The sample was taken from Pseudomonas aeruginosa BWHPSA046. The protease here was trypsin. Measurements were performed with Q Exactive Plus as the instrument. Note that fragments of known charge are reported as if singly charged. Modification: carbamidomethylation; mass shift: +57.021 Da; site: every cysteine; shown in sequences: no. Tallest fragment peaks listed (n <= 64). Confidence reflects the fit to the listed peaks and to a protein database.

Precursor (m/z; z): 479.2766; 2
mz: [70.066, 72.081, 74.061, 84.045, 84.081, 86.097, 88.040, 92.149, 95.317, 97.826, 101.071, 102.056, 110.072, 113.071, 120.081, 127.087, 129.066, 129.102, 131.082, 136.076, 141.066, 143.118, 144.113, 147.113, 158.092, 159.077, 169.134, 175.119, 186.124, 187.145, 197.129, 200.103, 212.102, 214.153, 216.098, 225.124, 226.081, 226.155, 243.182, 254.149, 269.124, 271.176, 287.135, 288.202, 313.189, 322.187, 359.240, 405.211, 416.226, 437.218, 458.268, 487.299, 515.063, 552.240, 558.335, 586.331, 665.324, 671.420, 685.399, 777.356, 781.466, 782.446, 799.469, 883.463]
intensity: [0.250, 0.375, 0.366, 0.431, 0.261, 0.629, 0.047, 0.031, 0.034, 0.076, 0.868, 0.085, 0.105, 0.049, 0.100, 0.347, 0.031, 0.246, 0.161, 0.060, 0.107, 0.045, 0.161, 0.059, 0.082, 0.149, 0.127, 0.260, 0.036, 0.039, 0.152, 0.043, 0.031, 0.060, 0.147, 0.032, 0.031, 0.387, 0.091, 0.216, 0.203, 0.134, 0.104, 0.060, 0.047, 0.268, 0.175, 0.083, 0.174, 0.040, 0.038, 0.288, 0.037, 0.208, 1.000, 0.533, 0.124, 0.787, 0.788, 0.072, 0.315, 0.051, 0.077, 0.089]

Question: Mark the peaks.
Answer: 175.119: y1, 288.202: y2, 359.240: y3, 487.299: y4, 558.335: y5, 671.420: y6, 159.077: b2, 287.135: b3, 158.092: y1-NH3, 271.176: y2-NH3, 782.446: y7-NH3, 141.066: b2-H2O, 269.124: b3-H2O, 131.082: a2, 313.189: internal QLA, 84.045: imm. Q-NH3, 86.097: imm. L/I, 101.071: imm. Q

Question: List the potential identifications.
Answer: ASQLAQALR
Chance of being right: 0.99

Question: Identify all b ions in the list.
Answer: b2 and b3.

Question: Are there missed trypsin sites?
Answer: None present.